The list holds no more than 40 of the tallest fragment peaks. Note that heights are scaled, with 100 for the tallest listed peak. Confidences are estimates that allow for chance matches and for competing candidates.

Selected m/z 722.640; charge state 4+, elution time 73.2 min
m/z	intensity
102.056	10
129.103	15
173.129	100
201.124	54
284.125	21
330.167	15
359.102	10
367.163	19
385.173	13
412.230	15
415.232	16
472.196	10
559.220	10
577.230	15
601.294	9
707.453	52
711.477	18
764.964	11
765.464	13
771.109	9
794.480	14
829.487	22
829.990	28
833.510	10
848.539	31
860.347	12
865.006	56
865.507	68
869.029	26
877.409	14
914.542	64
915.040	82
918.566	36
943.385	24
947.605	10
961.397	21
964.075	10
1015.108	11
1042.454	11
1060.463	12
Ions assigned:
  412.23 y3
  848.54 y7
  947.61 y8
  707.45 y13^2
  764.96 y14^2
  829.49 y15^2
  865.01 y16^2
  914.54 y17^2
  964.08 y18^2
  771.11 y22^3
  201.12 b2
  330.17 b3
  577.23 b5
  860.35 b8
  961.40 b9
  1060.46 b10
  129.10 y1-H2O
  559.22 b5-H2O
  943.39 b9-H2O
  1042.45 b10-H2O
  173.13 a2
  284.13 internal PGE
  385.17 internal PGET
  102.06 immonium E
  765.46 y14^2 isotope
  829.99 y15^2 isotope
  865.51 y16^2 isotope
  915.04 y17^2 isotope
ID: SLESC(cam)PGETVVAEDPAGLKVPLLLHQK (prob. 99%)
Monoisotopic mass: 2886.5161 Da; Share of listed intensity explained: 81%; Bond coverage: 13 of 26; Species: Homo sapiens

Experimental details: The sample was prepared from Homo sapiens. Digestion: trypsin. Spectra were acquired by HCD fragmentation.